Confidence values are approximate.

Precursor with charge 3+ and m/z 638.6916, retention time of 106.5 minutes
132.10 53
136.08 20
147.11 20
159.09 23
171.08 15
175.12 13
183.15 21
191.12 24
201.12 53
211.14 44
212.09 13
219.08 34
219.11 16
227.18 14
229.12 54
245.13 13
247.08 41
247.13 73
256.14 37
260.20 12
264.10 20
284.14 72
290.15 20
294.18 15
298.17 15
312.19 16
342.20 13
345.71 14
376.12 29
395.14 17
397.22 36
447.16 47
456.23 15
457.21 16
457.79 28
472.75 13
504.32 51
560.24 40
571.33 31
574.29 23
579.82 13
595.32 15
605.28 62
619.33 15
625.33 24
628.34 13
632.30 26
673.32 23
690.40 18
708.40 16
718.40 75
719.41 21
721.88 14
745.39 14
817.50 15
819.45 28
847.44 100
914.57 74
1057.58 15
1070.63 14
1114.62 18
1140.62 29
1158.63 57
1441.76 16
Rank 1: IRFPGFEPLTPWILDL
Conf.: 0.99
Modifications: none; Theoretical neutral mass: 1913.0451 Da; Precursor error: +4.1 ppm; Share of listed intensity explained: 40%; Cleavages seen: 10 of 15; From protein: Interleukin enhancer-binding factor 2 (ILF2, Q12905); Protein positions: 232-247; Taxon: Homo sapiens; Observed mass: 1913.053 Da; Peptide ends: one end was not made by the enzyme; Residues whose order the peaks leave open: I1-G5
Labelled peaks:
132.10 53 y1
136.08 20 ?
147.11 20 ?
159.09 23 immonium W
171.08 15 ?
175.12 13 ?
183.15 21 ?
191.12 24 ?
201.12 53 ?
211.14 44 ?
212.09 13 ?
219.08 34 ?
219.11 16 ?
227.18 14 ?
229.12 54 y2-H2O
245.13 13 ?
247.08 41 ?
247.13 73 y2
256.14 37 ?
260.20 12 ?
264.10 20 ?
284.14 72 ?
290.15 20 ?
294.18 15 int. PLT-H2O
298.17 15 ?
312.19 16 int. PLT
342.20 13 y3-H2O
345.71 14 ?
376.12 29 ?
395.14 17 ?
397.22 36 int. PWI
447.16 47 ?
456.23 15 ?
457.21 16 ?
457.79 28 ?
472.75 13 b8++
504.32 51 ?
560.24 40 ?
571.33 31 b5
574.29 23 ?
579.82 13 b10++
595.32 15 int. PLTPW
605.28 62 ?
619.33 15 b11-H2O++
625.33 24 int. PWILD
628.34 13 b11++
632.30 26 ?
673.32 23 ?
690.40 18 ?
708.40 16 int. PLTPWI
718.40 75 b6
719.41 21 ?
721.88 14 ?
745.39 14 ?
817.50 15 ?
819.45 28 a7
847.44 100 b7
914.57 74 ?
1057.58 15 b9
1070.63 14 ?
1114.62 18 ?
1140.62 29 b10-H2O
1158.63 57 b10
1441.76 16 b12

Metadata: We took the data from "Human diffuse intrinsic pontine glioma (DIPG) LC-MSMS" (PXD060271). The sample analysed here came from Homo sapiens. Recorded for this sample: material: cells; extract: anti-Flag immunoprecipitation. Digestion protease: trypsin. Acquisition: HCD on Q Exactive HF.